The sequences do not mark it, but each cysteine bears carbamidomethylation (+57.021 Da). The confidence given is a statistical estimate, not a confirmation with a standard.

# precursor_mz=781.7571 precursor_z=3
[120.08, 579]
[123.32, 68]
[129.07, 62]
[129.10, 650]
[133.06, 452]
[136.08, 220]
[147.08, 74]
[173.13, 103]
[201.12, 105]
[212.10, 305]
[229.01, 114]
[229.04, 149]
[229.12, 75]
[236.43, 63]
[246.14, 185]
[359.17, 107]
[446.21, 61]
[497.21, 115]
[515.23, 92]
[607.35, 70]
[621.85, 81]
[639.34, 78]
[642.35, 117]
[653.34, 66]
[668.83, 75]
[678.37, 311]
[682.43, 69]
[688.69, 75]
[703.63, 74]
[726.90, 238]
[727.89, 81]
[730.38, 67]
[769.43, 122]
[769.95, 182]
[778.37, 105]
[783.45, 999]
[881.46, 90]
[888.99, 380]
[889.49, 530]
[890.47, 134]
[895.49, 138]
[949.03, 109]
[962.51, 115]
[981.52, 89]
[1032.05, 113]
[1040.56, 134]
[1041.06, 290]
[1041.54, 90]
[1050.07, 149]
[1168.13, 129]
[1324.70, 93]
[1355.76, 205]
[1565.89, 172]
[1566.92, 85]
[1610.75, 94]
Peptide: KLLEGEESRISLPLPNFSSLN, very likely
Modifications: none; Calculated monoisotopic mass: 2342.2482 Da; Intensity explained: 58%; Backbone bonds with an ion: 8 of 20; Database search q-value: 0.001; Taxon: Homo sapiens; Cleavage: one end was not made by the enzyme; Residues whose order the peaks leave open: K1-S11, P15-N16
Fragment ions:
[120.08, 579] "Imm-F"
[123.32, 68] "?"
[129.07, 62] "?"
[129.10, 650] "?"
[133.06, 452] "y1"
[136.08, 220] "?"
[147.08, 74] "?"
[173.13, 103] "internal-IS-CO"
[201.12, 105] "internal-IS"
[212.10, 305] "internal-PN"
[229.01, 114] "?"
[229.04, 149] "?"
[229.12, 75] "y2-NH3"
[236.43, 63] "?"
[246.14, 185] "y2"
[359.17, 107] "internal-PNF"
[446.21, 61] "?"
[497.21, 115] "?"
[515.23, 92] "?"
[607.35, 70] "?"
[621.85, 81] "b11++"
[639.34, 78] "?"
[642.35, 117] "?"
[653.34, 66] "b6-NH3"
[668.83, 75] "?"
[678.37, 311] "b12++"
[682.43, 69] "?"
[688.69, 75] "?"
[703.63, 74] "?"
[726.90, 238] "b13++"
[727.89, 81] "?"
[730.38, 67] "?"
[769.43, 122] "?"
[769.95, 182] "?"
[778.37, 105] "y7"
[783.45, 999] "b14++"
[881.46, 90] "?"
[888.99, 380] "b16++"
[889.49, 530] "b16++ M+1"
[890.47, 134] "?"
[895.49, 138] "?"
[949.03, 109] "?"
[962.51, 115] "b17++"
[981.52, 89] "?"
[1032.05, 113] "?"
[1040.56, 134] "b19-H2O++"
[1041.06, 290] "b19-NH3++"
[1041.54, 90] "?"
[1050.07, 149] "?"
[1168.13, 129] "?"
[1324.70, 93] "?"
[1355.76, 205] "b12"
[1565.89, 172] "b14"
[1566.92, 85] "?"
[1610.75, 94] "?"

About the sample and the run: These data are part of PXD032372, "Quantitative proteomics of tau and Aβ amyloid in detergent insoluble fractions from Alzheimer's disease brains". This one is from Homo sapiens. The sample: material: frontal cortex; clinical group: Alzheimer's disease. For digestion, Lys-N was used. Run on Orbitrap Eclipse, fragmented with HCD.